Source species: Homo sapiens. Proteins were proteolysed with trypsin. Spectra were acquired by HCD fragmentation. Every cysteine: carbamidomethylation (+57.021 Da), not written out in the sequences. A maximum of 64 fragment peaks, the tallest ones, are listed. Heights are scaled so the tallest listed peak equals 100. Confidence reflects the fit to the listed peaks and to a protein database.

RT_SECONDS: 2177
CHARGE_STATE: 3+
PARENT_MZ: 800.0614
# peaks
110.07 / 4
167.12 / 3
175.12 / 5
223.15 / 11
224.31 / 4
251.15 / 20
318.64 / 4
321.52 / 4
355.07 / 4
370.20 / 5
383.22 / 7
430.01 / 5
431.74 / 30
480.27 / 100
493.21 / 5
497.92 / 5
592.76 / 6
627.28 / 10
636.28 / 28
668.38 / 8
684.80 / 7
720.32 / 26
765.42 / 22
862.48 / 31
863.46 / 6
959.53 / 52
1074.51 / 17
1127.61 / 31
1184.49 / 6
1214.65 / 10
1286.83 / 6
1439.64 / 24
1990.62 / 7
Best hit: HLHVCAEHAQ(deam)SPAPPPPPALDR
Confidence: fairly high, 90%
Backbone bonds with an ion: 9 of 21
Species: Homo sapiens
Neutral mass: 2397.162 Da
Order taken from the database: H1-L2, H3-Q10, P17-D21
Assignments: 175.12 -> y1, 668.38 -> y6, 765.42 -> y7, 383.22 -> y7++, 862.48 -> y8, 431.74 -> y8++, 959.53 -> y9, 480.27 -> y9++, 1127.61 -> y11, 1214.65 -> y12, 1074.51 -> y20++, 251.15 -> b2, 592.76 -> b10++, 636.28 -> b11++, 684.80 -> b12++, 1439.64 -> b13, 720.32 -> b13++, 370.20 -> b3-H2O, 627.28 -> b11-H2O++, 223.15 -> a2, 110.07 -> Imm-H